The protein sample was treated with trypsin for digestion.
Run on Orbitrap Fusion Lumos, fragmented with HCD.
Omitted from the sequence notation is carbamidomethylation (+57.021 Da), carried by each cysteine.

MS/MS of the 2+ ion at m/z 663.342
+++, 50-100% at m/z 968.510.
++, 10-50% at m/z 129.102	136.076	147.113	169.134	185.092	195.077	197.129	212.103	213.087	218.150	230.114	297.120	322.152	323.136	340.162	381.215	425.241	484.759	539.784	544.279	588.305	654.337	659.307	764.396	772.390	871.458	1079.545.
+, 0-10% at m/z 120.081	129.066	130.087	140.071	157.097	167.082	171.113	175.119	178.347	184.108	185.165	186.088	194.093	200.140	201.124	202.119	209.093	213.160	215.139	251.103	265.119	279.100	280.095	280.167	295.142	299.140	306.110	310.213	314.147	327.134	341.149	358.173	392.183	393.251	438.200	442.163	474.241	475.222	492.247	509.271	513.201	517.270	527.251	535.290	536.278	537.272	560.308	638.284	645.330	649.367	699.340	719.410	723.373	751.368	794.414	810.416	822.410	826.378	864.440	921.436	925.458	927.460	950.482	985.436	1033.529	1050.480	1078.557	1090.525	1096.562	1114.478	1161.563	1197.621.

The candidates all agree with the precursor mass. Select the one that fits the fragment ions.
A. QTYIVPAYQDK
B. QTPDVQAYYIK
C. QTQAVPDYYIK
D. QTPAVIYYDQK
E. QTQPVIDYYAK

Selected: E, QTQPVIDYYAK. Per candidate, the matched b and y ions number 4 for A, 4 for B, 7 for C, 4 for D and 13 for E.

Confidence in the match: very strong
Annotated peaks:
m/z 147.113: y(1)
m/z 218.150: y(2)
m/z 381.215: y(3)
m/z 544.279: y(4)
m/z 659.307: y(5)
m/z 772.390: y(6)
m/z 871.458: y(7)
m/z 968.510: y(8)
m/z 484.759: y(8)^2
m/z 1096.562: y(9)
m/z 1197.621: y(10)
m/z 230.114: b(2)
m/z 358.173: b(3)
m/z 129.102: y(1)-H2O
m/z 130.087: y(1)-NH3
m/z 200.140: y(2)-H2O
m/z 201.124: y(2)-NH3
m/z 527.251: y(4)-NH3
m/z 1078.557: y(9)-H2O
m/z 1079.545: y(9)-NH3
m/z 539.784: y(9)-H2O^2
m/z 212.103: b(2)-H2O
m/z 213.087: b(2)-NH3
m/z 340.162: b(3)-H2O
m/z 341.149: b(3)-NH3
m/z 438.200: b(4)-NH3
m/z 537.272: b(5)-NH3
m/z 649.367: b(6)-H2O
m/z 764.396: b(7)-H2O
m/z 927.460: b(8)-H2O
m/z 1090.525: b(9)-H2O
m/z 1161.563: b(10)-H2O
m/z 202.119: a(2)
m/z 654.337: prec-H2O^2
m/z 169.134: PV-CO internal
m/z 185.165: VI-CO internal
m/z 197.129: PV internal
m/z 213.160: VI internal
m/z 251.103: DY-CO internal
m/z 279.100: DY internal
m/z 299.140: YY-CO internal
m/z 310.213: PVI internal
m/z 327.134: YY internal
m/z 392.183: IDY internal
m/z 425.241: PVID internal
m/z 442.163: DYY internal
m/z 513.201: DYYA internal
m/z 588.305: PVIDY internal
m/z 751.368: PVIDYY internal
m/z 136.076: imm. Y